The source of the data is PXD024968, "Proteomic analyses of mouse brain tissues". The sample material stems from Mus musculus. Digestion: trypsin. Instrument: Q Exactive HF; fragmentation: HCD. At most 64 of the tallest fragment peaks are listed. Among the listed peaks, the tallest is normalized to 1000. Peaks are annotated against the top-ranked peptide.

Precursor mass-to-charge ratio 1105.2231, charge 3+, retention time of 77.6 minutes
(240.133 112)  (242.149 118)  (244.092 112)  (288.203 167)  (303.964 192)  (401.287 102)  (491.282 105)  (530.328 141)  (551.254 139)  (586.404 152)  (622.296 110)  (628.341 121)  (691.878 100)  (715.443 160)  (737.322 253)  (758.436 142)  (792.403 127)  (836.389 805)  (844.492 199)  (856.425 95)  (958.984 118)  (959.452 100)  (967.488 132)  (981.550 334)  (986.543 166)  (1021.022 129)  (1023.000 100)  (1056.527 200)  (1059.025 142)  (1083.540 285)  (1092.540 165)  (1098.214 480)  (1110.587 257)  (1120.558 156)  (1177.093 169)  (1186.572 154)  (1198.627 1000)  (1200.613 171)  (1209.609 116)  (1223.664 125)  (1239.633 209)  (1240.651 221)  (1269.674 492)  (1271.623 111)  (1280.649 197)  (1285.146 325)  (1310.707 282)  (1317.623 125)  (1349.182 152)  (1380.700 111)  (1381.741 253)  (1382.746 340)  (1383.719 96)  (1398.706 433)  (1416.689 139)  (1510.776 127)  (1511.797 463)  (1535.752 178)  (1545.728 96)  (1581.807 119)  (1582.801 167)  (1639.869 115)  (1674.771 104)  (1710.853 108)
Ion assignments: y2 +LR at 288.203 | y4 +LE at 530.328 | y6 +LD at 758.436 | y8 +ID at 986.543 | y10 +PD at 1198.627 | y11 +A at 1269.674 | y12 +E at 1398.706 | y13 +L at 1511.797 | y14 +K at 1639.869 | y22^2+ at 1239.633 | b6 at 551.254 | b7 +A at 622.296 | b8 +D at 737.322 | b9 +V at 836.389 | b13 at 1186.572 | b14 +M at 1317.623 | b15 +V at 1416.689 | b16 +E at 1545.728 | b17 +E at 1674.771 | b20^2+ +KLE at 1023.000 | y12-H2O at 1380.700 | y23-NH3^2+ at 1280.649
Call: AGVGEHADVPGPVMVEEKLEAPDIDLDLELR (prob. 99%)
Mods: none; Theoretical neutral mass: 3312.6548 Da; Precursor error: -2.2 ppm; Matched intensity: 44%; Backbone bonds with an ion: 17 of 30; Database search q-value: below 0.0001; Residues whose order the peaks leave open: A1-H6, P10-V13, P22-D23, I24-D25, L26-D27, L28-E29, L30-R31
Likely interfering peptide: QIDQEKSELQASLEEAEASLEHEEGKILR [z=3] - b2 at 242.149 | y3 at 401.287 | y5 at 586.404 | y6 at 715.443 | y8 at 981.550 | y9 at 1110.587 | y10 at 1223.664 | y11 at 1310.707 | y12 at 1381.741 | y13 at 1510.776 | y15 at 1710.853